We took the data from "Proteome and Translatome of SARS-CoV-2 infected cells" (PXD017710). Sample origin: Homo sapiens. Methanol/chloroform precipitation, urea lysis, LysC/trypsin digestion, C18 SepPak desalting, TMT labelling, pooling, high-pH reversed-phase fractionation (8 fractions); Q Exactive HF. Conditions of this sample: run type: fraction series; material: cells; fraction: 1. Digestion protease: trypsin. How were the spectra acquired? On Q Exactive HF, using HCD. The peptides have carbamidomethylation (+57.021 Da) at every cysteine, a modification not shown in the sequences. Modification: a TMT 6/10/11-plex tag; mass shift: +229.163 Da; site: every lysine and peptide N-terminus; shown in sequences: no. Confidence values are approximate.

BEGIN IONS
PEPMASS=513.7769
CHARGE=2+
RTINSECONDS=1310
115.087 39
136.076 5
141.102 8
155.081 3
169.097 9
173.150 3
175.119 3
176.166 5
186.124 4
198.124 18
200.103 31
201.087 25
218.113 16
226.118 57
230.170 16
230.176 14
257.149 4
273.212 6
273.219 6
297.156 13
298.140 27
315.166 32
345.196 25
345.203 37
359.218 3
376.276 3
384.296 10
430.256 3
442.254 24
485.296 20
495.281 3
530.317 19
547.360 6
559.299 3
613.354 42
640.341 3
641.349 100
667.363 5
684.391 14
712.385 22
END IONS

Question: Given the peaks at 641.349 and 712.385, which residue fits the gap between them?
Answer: Peak-to-peak difference 71.036; matches alanine (A), residue mass 71.037.

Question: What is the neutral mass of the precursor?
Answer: 1025.539 Da, calculated as (m/z − 1.00728) × 2.

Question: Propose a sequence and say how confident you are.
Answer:
#1 DPAQAPQA 95%

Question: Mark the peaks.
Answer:
141.102  internal PA-CO
169.097  internal PA
198.124  internal PQ-CO
200.103  y2-H2O
201.087  y2-NH3
218.113  y2
226.118  internal PQ
230.170  tag ion
297.156  y3-H2O
298.140  y3-NH3
315.166  y3
345.196  b1
442.254  b2
485.296  a3
495.281  b3-H2O
613.354  a4
641.349  b4
684.391  a5
712.385  b5

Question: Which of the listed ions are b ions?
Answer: b1, b2, b4 and b5.

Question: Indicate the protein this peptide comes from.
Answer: Copine-1 (CPNE1, Q99829), residues 530 to 537.

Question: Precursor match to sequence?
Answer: theoretical_mz=513.7745; error=+4.7 ppm.

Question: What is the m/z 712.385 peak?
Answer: Peak at m/z 712.385, assigned b5: the first 5 residues (DPAQA), charge 1+.